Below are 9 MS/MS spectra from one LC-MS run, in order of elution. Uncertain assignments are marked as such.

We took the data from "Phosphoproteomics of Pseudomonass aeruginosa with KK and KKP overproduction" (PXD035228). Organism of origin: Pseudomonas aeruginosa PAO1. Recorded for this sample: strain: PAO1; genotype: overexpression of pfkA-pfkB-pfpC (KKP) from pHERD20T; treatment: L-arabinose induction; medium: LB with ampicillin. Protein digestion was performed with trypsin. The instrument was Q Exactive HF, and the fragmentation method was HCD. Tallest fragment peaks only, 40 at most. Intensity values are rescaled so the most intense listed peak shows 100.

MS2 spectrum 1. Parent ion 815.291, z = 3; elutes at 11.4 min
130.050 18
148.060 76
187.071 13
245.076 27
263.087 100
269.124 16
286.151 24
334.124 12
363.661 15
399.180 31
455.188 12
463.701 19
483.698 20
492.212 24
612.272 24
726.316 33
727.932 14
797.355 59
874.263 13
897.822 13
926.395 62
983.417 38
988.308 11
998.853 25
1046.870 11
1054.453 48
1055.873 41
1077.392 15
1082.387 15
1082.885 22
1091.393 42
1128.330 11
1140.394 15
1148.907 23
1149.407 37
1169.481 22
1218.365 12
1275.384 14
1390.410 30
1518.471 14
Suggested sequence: ERPNDNAEGADGDDNSDSDNADE plus a sodium ion in place of a proton (+21.982 Da), site not determined
Estimated probability: 0.90
Ions assigned: 130.050 y1-H2O, 148.060 y1, 187.071 EG internal, 245.076 y2-H2O, 263.087 y2, 269.124 b2-NH3, 286.151 b2, 334.124 y3, 363.661 b6++, 399.180 b7++, 455.188 b8-NH3++, 463.701 b8++, 483.698 b9-NH3++, 492.212 b9++, 612.272 b5, 726.316 b6, 797.355 b7, 874.263 y8, 897.822 b17++, 926.395 b8, 983.417 b9, 988.308 y9, 998.853 b19++, 1046.870 b20-H2O++, 1054.453 b10, 1055.873 b20++, 1082.387 b21-H2O++, 1082.885 b21-NH3++, 1091.393 b21++, 1140.394 b22-NH3++, 1148.907 b22++, 1149.407 y22-NH3++, 1169.481 b11, 1218.365 y11, 1275.384 y12, 1390.410 y13, 1518.471 y15

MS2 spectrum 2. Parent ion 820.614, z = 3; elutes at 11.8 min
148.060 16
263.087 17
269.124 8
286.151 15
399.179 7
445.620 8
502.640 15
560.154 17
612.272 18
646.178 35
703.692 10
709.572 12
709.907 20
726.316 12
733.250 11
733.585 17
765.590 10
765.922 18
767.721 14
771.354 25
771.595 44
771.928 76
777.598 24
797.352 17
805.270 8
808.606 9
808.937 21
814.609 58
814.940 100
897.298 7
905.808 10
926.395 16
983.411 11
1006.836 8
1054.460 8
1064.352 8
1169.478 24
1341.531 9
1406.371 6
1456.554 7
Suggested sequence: ERPNDNAEGADGDDNSDSDNADE plus a calcium ion in place of two protons (+37.947 Da), site not determined
Estimated probability: 0.90
Ions assigned: 148.060 y1, 263.087 y2, 269.124 b2-NH3, 286.151 b2, 399.179 b7++, 612.272 b5, 726.316 b6, 777.598 y22+++, 797.352 b7, 814.609 precursor-H2O+++, 814.940 precursor-NH3+++, 897.298 b17-NH3++, 905.808 b17++, 926.395 b8, 983.411 b9, 1006.836 b19++, 1054.460 b10, 1169.478 b11, 1341.531 b13, 1406.371 y13, 1456.554 b14

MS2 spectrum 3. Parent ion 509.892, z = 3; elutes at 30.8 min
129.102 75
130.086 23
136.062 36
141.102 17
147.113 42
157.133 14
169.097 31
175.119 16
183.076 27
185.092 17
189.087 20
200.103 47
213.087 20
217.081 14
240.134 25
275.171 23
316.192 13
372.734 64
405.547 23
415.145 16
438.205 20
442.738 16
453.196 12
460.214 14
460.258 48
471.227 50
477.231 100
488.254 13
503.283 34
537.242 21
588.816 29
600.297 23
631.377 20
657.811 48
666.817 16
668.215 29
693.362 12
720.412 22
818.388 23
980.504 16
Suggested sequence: PDDSS(ph)SDIKLDGAK
Estimated probability: 0.55
Other possibilities: PDDSSS(ph)DIKLDGAK, 0.30; PDDS(ph)SSDIKLDGAK, 0.10
Ions assigned, taking the likeliest candidate: 129.102 y1-H2O, 130.086 y1-NH3, 147.113 y1, 185.092 a2, 213.087 b2, 275.171 y3, 316.192 y6++, 372.734 y7++, 415.145 b4, 477.231 precursor-H3PO4+++, 503.283 y5, 631.377 y6, 666.817 y13-H3PO4++

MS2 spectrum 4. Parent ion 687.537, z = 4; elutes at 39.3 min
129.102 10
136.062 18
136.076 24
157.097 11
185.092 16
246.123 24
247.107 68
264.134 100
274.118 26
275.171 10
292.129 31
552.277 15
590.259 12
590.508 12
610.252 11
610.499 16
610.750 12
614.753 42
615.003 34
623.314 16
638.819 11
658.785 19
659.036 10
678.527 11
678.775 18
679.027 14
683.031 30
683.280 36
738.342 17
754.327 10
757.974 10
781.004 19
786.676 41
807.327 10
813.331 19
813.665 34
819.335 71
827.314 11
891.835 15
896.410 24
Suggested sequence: none found

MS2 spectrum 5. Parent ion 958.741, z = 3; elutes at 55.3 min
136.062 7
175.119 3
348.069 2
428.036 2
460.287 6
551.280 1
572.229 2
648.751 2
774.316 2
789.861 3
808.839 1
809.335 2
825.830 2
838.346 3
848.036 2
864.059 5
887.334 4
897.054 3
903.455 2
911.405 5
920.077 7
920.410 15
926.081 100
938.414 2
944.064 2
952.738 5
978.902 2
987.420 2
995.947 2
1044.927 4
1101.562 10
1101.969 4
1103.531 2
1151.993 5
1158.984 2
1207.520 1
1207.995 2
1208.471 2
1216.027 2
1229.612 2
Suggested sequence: ADEQQT(ph)LDQQT(ph)PEQPTGAAEDLTAR selected as M+1
Estimated probability: 0.80
Ions assigned: 175.119 y1, 460.287 y4, 551.280 y11++, 572.229 b5, 903.455 y9, 938.414 y17-NH3++, 1101.562 y11, 1229.612 y12

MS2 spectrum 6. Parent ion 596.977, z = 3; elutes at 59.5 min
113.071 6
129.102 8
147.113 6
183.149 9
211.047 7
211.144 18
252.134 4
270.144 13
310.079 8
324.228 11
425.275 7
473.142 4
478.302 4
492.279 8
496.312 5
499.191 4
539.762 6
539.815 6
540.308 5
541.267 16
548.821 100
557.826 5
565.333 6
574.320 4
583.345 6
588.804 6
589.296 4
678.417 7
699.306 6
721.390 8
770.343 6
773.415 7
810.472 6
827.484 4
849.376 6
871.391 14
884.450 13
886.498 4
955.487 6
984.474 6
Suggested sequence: TN(deam)KIIQQIEAEQMNK
Estimated probability: 0.25
Other possibilities: TNKIIQQIEAEQMNK selected as M+1, 0.15
Ions assigned, taking the likeliest candidate: 129.102 y1-H2O, 147.113 y1, 849.376 y7

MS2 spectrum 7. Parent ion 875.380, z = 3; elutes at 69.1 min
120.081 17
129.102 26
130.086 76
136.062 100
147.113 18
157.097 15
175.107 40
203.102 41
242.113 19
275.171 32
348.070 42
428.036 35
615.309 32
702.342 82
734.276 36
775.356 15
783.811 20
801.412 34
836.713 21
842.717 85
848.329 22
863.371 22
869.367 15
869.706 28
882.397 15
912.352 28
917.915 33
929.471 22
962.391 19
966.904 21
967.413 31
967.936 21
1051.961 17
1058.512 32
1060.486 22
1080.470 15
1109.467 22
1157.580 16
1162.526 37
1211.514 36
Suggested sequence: TT(ph)GFDAVAAEGGS(ph)AAVEQVSGPADAGK selected as M+1
Estimated probability: 0.40
Other possibilities: T(ph)TGFDAVAAEGGS(ph)AAVEQVSGPADAGK selected as M+1, 0.35; T(ph)T(ph)GFDAVAAEGGSAAVEQVSGPADAGK selected as M+1, 0.15
Ions assigned, taking the likeliest candidate: 120.081 Imm-F, 129.102 y1-H2O, 130.086 y1-NH3, 147.113 y1, 242.113 b3-H3PO4, 275.171 y3, 615.309 y7, 702.342 y8, 801.412 y9, 869.367 precursor-NH3+++, 869.706 precursor-NH3+++ 13C, 929.471 y10, 1058.512 y11, 1157.580 y12

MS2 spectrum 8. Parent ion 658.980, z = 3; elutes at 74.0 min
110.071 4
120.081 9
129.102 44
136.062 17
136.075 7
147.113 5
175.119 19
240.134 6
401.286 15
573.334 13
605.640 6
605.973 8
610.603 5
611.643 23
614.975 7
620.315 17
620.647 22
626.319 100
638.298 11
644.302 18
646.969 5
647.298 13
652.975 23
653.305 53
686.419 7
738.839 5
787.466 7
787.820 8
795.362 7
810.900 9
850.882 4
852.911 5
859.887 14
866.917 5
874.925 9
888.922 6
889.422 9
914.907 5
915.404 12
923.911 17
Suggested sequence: KQEVES(ph)AGPT(ph)TIGDLIR selected as M+1
Estimated probability: 0.80
Other possibilities: KQEVESAGPT(ph)T(ph)IGDLIR selected as M+1, 0.05
Ions assigned, taking the likeliest candidate: 120.081 b2-H2O++, 175.119 y1, 240.134 b2-NH3, 401.286 y3, 573.334 y5, 686.419 y6, 787.466 y7

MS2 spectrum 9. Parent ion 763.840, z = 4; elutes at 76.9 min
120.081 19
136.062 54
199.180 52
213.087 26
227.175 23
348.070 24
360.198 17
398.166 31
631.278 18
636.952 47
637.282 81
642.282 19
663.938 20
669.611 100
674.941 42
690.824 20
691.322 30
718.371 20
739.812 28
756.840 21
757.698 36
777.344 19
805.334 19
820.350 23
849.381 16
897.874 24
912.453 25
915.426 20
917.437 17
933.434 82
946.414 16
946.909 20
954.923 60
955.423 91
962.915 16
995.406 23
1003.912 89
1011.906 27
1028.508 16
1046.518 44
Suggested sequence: LISGSGM(ox)DVGLPDGQMGNS(ph)EVGHMNLGAGR
Estimated probability: 0.90
Intensity explained: 62%
Ions assigned: 199.180 a2, 213.087 PD internal, 227.175 b2, 360.198 y4, 398.166 PDGQ internal, 669.611 y19+++, 690.824 y14-H3PO4++, 691.322 y14-H3PO4++ 13C, 718.371 y7, 739.812 y14++, 777.344 b8, 805.334 y15++, 897.874 y17++, 912.453 y9, 915.426 b10-H2O, 933.434 b10, 954.923 y19-H3PO4++, 955.423 y19-H3PO4++ 13C, 995.406 y19-NH3++, 1003.912 y19++, 1028.508 b11-H2O, 1046.518 b11